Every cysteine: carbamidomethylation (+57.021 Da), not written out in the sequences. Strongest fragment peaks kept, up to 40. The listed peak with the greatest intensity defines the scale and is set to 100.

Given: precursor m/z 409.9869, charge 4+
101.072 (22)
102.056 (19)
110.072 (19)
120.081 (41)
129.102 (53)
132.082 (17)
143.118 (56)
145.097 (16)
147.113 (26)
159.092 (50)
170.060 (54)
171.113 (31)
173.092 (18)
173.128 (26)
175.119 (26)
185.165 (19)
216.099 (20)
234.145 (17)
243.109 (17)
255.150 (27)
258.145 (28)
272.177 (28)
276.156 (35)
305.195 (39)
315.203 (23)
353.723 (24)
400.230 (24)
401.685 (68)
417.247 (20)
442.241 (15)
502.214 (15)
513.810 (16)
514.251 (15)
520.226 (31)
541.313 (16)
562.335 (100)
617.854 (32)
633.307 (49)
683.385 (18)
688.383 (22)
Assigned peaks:
ion	m/z
y1 +K	147.113
y2 +S	234.145
y4 +AH	442.241
y5 +V	541.313
y6 +F	688.383
y9++ +PKI	513.810
y10++ +P	562.335
y12++ +NQ	683.385
b2 +VA	171.113
y1-H2O	129.102
y11-NH3++	617.854
a2	143.118
Q immonium	101.072
H immonium	110.072
F immonium	120.081
Suggested sequence: VATNQPPKIFVAHSK 99%
Formula: C75H121N21O20; Calculated mass: 1635.9097 Da; Precursor mass error: +5.4 ppm; Bond coverage: 9 of 14; Protein match: Breast cancer anti-estrogen resistance protein 1 (BCAR1, P56945); Order not shown by the fragments: V1-A2, N4-Q5, P7-I9, A12-H13

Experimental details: Organism of origin: Homo sapiens. Sample details: strain: HUVEC; material: endothelial cell lysate immunoprecipitate; treatment: untreated; time: 0 min; method: nanoLC-MS/MS Q Exactive, label-free DDA. Fragmentation was carried out by HCD.